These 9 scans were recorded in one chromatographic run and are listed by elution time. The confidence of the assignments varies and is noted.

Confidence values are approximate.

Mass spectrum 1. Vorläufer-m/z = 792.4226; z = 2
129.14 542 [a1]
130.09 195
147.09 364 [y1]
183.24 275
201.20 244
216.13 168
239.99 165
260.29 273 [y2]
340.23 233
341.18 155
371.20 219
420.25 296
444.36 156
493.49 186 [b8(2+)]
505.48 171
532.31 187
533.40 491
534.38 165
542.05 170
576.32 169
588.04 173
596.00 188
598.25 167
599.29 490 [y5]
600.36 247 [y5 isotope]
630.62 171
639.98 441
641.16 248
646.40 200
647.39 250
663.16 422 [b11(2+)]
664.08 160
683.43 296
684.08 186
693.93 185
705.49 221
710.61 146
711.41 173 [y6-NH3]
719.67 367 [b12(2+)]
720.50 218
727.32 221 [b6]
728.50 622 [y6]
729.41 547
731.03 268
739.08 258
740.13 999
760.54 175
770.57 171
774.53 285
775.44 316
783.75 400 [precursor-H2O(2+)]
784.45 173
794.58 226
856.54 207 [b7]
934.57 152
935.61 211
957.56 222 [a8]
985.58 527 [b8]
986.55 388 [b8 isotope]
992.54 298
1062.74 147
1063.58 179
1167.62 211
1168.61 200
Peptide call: RPSSNK(cam)EEPIELK
Certainty: 0.40
Alternatives: RPSSNKE(cam)EPIELK [0.35]

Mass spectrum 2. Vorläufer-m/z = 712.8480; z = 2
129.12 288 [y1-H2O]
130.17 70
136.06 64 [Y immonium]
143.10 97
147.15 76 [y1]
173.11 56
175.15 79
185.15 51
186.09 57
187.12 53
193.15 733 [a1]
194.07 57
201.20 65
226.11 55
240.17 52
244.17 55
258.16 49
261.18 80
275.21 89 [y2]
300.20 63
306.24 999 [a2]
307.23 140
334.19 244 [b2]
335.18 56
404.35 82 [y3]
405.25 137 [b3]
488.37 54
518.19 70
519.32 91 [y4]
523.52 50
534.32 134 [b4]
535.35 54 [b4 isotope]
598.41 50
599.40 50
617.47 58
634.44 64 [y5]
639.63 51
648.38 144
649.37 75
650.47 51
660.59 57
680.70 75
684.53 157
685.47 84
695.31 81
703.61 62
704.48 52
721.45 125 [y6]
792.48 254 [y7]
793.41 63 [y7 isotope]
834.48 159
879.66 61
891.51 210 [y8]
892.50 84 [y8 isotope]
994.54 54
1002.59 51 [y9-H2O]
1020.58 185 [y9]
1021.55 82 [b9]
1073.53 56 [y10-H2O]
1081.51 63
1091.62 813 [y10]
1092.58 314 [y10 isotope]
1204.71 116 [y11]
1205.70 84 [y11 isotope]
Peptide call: (cam)-YLAEVASDDEKK
Certainty: 0.85
Alternatives: none
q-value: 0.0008

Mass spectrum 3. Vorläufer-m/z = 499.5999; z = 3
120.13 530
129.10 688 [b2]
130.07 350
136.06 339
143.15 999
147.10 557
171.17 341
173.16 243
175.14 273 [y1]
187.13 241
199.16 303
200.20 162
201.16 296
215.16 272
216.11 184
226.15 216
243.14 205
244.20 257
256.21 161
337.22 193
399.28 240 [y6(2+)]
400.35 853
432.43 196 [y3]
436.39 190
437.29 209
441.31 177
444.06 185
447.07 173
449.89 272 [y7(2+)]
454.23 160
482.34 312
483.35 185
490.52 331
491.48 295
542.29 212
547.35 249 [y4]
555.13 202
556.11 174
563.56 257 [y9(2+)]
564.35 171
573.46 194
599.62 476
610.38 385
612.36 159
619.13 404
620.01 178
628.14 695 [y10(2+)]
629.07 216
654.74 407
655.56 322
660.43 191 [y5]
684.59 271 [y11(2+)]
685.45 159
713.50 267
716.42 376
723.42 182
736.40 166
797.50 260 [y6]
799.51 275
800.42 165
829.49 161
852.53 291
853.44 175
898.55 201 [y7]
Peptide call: AGIENLTHIDKER as its M+1 isotope
Certainty: 0.99
Alternatives: none
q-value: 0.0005

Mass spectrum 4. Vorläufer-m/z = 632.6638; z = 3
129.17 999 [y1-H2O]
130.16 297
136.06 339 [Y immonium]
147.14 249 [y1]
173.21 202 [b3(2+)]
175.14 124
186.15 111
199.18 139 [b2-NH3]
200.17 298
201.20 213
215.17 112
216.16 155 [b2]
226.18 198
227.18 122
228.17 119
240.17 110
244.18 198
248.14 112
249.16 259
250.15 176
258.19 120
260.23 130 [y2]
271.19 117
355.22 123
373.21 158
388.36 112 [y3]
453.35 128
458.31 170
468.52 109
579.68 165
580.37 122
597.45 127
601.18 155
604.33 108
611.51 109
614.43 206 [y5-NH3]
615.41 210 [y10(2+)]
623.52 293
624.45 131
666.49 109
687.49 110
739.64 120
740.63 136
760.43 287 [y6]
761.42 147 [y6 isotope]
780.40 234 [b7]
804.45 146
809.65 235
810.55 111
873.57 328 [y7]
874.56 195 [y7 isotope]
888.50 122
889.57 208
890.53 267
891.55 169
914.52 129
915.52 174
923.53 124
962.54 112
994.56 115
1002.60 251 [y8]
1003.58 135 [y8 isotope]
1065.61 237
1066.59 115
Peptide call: SKEYSANLEIENEKLK as its M+1 isotope
Certainty: 0.99
Alternatives: none
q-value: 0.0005

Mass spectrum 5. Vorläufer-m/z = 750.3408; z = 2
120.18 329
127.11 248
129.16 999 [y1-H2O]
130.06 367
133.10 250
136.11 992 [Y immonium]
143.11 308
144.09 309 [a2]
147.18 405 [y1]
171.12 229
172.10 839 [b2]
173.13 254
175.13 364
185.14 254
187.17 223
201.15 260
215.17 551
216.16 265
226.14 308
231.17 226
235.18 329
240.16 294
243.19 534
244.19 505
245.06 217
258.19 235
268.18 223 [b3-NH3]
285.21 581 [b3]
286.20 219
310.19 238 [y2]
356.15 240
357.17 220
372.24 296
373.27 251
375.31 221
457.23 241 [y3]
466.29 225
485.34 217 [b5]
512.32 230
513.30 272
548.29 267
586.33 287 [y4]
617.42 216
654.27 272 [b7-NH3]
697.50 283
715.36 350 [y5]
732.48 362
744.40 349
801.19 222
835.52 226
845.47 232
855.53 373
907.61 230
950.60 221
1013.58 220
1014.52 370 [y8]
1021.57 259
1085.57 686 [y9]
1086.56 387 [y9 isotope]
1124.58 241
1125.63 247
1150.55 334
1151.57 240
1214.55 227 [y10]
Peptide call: NGIEADAIEEM(ox)YK as its M+1 isotope
Certainty: 0.99
Alternatives: none
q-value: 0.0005

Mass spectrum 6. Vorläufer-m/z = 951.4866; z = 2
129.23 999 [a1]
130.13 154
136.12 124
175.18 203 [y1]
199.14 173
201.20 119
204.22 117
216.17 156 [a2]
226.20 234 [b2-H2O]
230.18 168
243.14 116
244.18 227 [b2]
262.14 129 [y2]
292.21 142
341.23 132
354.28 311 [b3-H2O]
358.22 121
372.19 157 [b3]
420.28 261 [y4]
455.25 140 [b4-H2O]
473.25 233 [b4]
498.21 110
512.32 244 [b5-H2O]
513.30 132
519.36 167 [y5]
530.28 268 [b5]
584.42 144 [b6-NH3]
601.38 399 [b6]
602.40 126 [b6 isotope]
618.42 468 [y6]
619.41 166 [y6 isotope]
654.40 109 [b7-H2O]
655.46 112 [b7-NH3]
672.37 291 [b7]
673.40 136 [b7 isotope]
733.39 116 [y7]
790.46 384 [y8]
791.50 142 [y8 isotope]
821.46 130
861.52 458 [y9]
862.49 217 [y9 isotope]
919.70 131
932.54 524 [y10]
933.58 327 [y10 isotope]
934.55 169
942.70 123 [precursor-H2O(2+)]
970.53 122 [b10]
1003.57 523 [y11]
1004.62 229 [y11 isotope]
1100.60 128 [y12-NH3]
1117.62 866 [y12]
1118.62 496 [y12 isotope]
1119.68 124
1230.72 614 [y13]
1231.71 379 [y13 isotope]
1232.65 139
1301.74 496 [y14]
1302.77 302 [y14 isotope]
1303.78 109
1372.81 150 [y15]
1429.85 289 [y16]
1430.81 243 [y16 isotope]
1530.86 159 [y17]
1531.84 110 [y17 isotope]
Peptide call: (cam)-VSQTGAALNAAAGDVVSASR
Certainty: 0.40
Alternatives: none

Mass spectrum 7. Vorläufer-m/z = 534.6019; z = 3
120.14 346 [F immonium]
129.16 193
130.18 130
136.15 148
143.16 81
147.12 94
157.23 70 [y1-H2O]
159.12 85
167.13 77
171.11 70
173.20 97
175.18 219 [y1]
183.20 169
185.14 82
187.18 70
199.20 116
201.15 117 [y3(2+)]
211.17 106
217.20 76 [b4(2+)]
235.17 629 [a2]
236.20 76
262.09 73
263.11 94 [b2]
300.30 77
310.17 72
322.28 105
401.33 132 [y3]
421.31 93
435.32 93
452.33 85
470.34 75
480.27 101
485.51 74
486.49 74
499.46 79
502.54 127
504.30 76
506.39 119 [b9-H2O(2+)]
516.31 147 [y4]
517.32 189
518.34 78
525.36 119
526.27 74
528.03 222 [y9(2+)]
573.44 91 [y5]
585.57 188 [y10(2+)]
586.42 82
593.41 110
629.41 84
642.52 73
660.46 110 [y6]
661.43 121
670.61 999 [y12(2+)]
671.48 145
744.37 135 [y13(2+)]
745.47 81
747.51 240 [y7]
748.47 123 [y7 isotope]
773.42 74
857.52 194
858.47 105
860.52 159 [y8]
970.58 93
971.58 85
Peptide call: DFGLDH(cam)LSSGDLLR
Certainty: 0.70
Alternatives: none

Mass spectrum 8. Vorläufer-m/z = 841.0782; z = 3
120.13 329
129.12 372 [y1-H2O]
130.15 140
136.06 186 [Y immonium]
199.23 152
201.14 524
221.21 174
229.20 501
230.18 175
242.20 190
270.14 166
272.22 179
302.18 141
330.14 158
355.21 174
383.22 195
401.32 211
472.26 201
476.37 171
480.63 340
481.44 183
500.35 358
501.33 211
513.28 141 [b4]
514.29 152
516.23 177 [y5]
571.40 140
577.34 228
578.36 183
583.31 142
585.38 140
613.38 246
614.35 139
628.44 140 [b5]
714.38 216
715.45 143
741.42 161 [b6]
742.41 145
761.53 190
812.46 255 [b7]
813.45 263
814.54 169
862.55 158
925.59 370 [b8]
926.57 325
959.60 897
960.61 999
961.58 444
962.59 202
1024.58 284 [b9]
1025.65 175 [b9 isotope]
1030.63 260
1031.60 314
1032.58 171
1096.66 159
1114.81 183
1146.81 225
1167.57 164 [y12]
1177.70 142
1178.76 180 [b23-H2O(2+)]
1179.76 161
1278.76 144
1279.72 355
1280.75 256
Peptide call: ENIRDIAIVLTDGGSDDGYTGPNK as its M+1 isotope
Certainty: 0.75
Alternatives: none

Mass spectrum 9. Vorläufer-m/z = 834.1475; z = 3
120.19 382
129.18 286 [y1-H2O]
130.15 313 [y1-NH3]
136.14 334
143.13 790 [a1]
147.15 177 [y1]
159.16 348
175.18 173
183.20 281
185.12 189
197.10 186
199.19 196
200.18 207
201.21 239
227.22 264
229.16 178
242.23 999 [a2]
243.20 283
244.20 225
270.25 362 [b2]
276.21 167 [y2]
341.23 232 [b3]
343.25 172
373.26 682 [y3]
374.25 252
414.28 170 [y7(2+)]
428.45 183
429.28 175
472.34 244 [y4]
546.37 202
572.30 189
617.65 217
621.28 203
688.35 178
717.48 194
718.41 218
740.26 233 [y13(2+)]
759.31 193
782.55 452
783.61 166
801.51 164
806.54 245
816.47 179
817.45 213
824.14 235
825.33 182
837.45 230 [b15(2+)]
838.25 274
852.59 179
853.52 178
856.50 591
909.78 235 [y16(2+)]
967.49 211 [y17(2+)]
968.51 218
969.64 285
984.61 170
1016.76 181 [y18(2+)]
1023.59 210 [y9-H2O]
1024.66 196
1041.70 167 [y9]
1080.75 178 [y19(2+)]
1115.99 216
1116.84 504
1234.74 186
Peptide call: (cam)-LVAQVDLPEPIKVDVLEIVPEK
Certainty: 0.65
Alternatives: none

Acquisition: The sample was obtained from Exaiptasia diaphana. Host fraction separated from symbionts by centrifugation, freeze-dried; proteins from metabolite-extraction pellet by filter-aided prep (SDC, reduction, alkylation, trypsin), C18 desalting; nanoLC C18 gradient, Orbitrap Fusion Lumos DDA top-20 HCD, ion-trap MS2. Experimental condition: material: host tissue fraction (symbionts removed). enzyme=trypsin. Setup: Orbitrap Fusion Lumos, HCD. Fragment masses are of low resolution, good to about 0.5 m/z.